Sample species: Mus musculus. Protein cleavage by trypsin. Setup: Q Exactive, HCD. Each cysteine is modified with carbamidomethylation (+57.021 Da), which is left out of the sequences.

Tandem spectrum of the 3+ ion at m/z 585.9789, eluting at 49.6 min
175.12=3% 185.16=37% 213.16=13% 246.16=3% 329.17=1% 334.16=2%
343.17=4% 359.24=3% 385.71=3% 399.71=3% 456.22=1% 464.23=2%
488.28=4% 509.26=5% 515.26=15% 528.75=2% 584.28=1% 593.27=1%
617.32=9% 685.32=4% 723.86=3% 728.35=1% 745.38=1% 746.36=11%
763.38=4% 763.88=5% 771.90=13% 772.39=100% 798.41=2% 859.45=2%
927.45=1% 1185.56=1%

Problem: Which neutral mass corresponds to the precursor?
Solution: 1754.915 Da [(m/z − 1.00728) × 3].

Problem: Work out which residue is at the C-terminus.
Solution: Arginine, written R.

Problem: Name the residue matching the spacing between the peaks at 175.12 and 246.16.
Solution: The two peaks differ by 71.04; this matches alanine (A), residue mass 71.04.

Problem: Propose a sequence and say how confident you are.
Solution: LVPSRDQTLQ(+0.98)EELAR - highly likely, 95%

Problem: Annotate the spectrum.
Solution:
- y1+, 175.12
- y2+, 246.16
- y3+, 359.24
- y4+, 488.28
- y5+, 617.32
- y6+, 746.36
- y7+, 859.45
- y12++, 723.86
- y13++, 772.39
- y13+++, 515.26
- b2+, 213.16
- y6-H2O+, 728.35
- y13-H2O++, 763.38
- y13-NH3++, 763.88
- a2+, 185.16
- PSRD internal, 456.22
- PSRDQ internal, 584.28
- PSRDQT internal, 685.32